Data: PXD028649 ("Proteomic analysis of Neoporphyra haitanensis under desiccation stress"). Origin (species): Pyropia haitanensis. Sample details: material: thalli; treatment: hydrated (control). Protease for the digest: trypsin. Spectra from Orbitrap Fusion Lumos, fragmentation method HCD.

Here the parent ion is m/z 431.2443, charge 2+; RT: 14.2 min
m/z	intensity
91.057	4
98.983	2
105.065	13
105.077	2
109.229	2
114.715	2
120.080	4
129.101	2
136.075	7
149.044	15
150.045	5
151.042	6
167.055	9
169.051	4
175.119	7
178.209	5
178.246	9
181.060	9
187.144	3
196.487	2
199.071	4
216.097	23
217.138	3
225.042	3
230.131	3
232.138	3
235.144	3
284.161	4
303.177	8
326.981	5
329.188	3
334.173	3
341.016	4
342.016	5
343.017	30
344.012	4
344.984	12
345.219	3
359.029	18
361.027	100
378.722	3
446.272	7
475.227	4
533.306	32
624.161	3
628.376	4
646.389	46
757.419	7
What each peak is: 175.119 is y1+, 199.071 is b2-NH3+, 216.097 is b2+, 232.138 is y2+, 329.188 is b3+, 345.219 is y3+, 378.722 is y7-H2O++, 446.272 is y4+, 533.306 is y5+, 628.376 is y6-H2O+, 646.389 is y6+, 757.419 is y7-NH3+
Top hit: SQLSTLGR
Chance of being right: 99%
Competing matches: none in contention
Modified residues: none | Monoisotopic mass: 860.4716 Da | Error: +2.9 ppm | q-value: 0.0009